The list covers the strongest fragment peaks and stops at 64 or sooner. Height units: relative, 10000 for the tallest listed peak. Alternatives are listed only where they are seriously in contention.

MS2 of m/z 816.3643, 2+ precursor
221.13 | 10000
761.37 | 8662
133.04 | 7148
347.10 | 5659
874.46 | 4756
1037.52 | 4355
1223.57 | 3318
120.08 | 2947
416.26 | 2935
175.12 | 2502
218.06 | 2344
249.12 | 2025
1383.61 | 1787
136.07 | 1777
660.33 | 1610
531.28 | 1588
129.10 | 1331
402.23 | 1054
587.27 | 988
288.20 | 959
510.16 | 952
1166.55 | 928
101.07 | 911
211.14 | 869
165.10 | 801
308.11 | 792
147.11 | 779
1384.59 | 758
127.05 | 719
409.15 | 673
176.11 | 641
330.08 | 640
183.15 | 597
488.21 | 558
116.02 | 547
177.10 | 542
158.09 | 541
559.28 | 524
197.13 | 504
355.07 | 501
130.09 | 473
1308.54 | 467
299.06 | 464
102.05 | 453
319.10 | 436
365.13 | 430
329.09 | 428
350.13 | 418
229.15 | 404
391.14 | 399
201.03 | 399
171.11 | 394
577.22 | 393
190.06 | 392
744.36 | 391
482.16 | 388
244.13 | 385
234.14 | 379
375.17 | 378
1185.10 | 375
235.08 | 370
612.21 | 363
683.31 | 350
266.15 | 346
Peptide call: none found
Measured neutral mass: 1630.714 Da

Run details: The sample is from Saccharomycopsis capsularis. Sample conditions: strain: CBS5638; material: cells; time: 3 days (vegetative growth); medium: YPD agar. The proteins underwent trypsin digestion. The spectra come from Q Exactive, and fragmentation was by HCD.